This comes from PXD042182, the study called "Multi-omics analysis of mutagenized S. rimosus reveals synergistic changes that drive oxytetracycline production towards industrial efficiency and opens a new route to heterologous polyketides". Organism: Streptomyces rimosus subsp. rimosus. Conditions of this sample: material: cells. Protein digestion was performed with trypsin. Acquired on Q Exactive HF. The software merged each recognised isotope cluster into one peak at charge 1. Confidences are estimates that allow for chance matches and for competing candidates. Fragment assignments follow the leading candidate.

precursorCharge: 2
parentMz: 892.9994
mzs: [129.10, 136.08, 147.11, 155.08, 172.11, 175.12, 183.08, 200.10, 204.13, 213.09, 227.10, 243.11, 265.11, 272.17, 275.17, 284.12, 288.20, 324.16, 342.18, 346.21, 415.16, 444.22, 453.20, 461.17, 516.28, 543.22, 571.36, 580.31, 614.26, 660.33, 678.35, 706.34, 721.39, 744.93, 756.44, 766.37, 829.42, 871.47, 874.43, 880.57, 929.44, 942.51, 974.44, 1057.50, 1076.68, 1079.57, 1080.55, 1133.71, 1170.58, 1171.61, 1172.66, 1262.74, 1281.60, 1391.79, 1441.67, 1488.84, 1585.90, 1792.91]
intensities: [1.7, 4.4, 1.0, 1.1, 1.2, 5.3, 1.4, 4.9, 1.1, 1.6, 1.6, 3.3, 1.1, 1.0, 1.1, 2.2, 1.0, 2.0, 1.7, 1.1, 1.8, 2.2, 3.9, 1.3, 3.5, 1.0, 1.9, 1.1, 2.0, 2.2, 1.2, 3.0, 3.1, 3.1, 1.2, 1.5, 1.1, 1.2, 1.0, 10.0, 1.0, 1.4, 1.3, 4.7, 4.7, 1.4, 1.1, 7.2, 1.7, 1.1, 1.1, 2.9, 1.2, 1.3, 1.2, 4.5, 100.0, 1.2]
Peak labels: 175.12: y1 +R | 571.36: y5 | 880.57: y8 +PVI | 1076.68: y10 +PV | 1133.71: y11 +G | 1262.74: y12 +E | 1391.79: y13 +E | 1488.84: y14 +P | 744.93: y14^2 | 1585.90: y15 +P | 200.10: b2 +AQ | 183.08: b2-NH3 | 172.11: a2 | 155.08: internal-GP | 227.10: internal-PE | 284.12: internal-EGP | 324.16: internal-PPE | 453.20: internal-PPEE
Assignment: AQPPEEGPVPVISPLVR
Assignment confidence: very high, 99%
Modifications: none
Calculated mass: 1783.9832 Da
Precursor error: +0.6 ppm
Share of listed intensity explained: 70%
Bond coverage: 9 of 16
Protein match: Dihydrolipoamide acetyltransferase component of pyruvate dehydrogenase complex (bkdB2, A0ABY3Z294)
Residues: 163-179
Neutral mass: 1783.984 Da